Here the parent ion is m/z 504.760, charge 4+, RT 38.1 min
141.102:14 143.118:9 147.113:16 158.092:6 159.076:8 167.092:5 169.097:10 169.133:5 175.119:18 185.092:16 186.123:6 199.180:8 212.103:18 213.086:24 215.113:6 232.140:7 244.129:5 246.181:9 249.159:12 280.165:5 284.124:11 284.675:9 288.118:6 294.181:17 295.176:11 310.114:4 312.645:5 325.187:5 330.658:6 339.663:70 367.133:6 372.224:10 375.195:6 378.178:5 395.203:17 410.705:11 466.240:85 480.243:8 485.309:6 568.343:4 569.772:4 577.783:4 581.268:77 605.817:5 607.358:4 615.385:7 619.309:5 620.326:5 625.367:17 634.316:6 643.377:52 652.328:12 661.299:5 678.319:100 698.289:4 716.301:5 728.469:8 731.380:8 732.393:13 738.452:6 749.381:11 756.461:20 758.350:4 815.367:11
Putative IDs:
1) [+57.0215]-GDHTTFVKPNIPATGEFK 20%
2) GDH[+57.0215]TTFVKPNIPATGEFK 15%
Peak assignments, assuming the first:
141.102 14 ?
143.118 9 ?
147.113 16 y1
158.092 6 ?
159.076 8 ?
167.092 5 ?
169.097 10 ?
169.133 5 ?
175.119 18 ?
185.092 16 ?
186.123 6 ?
199.180 8 ?
212.103 18 ?
213.086 24 ?
215.113 6 ?
232.140 7 ?
244.129 5 ?
246.181 9 ?
249.159 12 ?
280.165 5 ?
284.124 11 ?
284.675 9 ?
288.118 6 ?
294.181 17 y2
295.176 11 ?
310.114 4 ?
312.645 5 ?
325.187 5 ?
330.658 6 ?
339.663 70 ?
367.133 6 b3
372.224 10 ?
375.195 6 y7^2+
378.178 5 ?
395.203 17 ?
410.705 11 ?
466.240 85 ?
480.243 8 y4
485.309 6 ?
568.343 4 ?
569.772 4 ?
577.783 4 b10^2+
581.268 77 ?
605.817 5 ?
607.358 4 ?
615.385 7 ?
619.309 5 ?
620.326 5 ?
625.367 17 ?
634.316 6 ?
643.377 52 ?
652.328 12 y6
661.299 5 ?
678.319 100 ?
698.289 4 b6-H2O
716.301 5 b6
728.469 8 ?
731.380 8 ?
732.393 13 ?
738.452 6 ?
749.381 11 y7
756.461 20 ?
758.350 4 ?
815.367 11 b7

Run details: Material from Escherichia coli was analysed. The sample was digested using trypsin. Precursors were fragmented using HCD; instrument: Q Exactive.